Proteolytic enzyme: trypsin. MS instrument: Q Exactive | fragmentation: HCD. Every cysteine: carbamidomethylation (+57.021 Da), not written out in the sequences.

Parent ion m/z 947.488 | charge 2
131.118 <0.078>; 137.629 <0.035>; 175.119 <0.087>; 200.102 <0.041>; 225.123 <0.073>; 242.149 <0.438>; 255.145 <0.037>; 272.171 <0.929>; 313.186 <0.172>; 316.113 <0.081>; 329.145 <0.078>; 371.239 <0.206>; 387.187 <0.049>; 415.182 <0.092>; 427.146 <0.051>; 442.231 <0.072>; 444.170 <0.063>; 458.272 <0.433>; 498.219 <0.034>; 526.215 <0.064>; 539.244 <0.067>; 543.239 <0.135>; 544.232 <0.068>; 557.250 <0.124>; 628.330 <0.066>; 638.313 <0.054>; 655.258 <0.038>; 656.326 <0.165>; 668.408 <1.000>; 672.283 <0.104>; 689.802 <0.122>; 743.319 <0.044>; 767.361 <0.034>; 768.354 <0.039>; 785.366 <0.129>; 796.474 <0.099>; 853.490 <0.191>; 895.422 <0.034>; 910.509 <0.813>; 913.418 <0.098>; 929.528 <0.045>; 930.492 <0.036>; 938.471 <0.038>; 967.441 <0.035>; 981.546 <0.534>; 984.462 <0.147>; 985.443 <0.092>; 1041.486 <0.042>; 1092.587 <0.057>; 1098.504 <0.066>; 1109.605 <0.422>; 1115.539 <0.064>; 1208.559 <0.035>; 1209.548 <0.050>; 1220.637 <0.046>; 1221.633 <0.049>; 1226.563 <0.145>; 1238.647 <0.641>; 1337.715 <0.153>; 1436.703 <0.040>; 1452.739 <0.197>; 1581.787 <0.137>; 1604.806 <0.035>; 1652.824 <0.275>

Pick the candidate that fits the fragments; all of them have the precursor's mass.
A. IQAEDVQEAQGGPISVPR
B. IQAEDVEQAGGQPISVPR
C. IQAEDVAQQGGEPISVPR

Select B (IQAEDVEQAGGQPISVPR). Matching the b and y ions to the spectrum gives 21 for A, 27 for B and 17 for C.

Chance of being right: 0.99
Peak identities: 175.12 is y1, 200.10 is internal QA, 225.12 is b2-NH3, 242.15 is b2, 255.15 is y2-NH3, 272.17 is y2, 313.19 is b3, 316.11 is internal AED, 329.15 is internal QAE, 371.24 is y3, 415.18 is internal AEDV, 442.23 is b4, 444.17 is internal QAED, 458.27 is y4, 539.24 is b5-H2O, 557.25 is b5, 628.33 is a6, 638.31 is b6-H2O, 656.33 is b6, 668.41 is y6, 767.36 is b7-H2O, 785.37 is b7, 796.47 is y7, 853.49 is y8, 895.42 is b8-H2O, 910.51 is y9, 913.42 is b8, 938.47 is prec-H2O(2+), 967.44 is b9-NH3, 981.55 is y10, 984.46 is b9, 1041.49 is b10, 1092.59 is y11-NH3, 1098.50 is b11, 1109.61 is y11, 1208.56 is b12-H2O, 1220.64 is y12-H2O, 1221.63 is y12-H2O isotope, 1226.56 is b12, 1238.65 is y12, 1337.72 is y13, 1436.70 is b14, 1452.74 is y14, 1581.79 is y15, 1652.82 is y16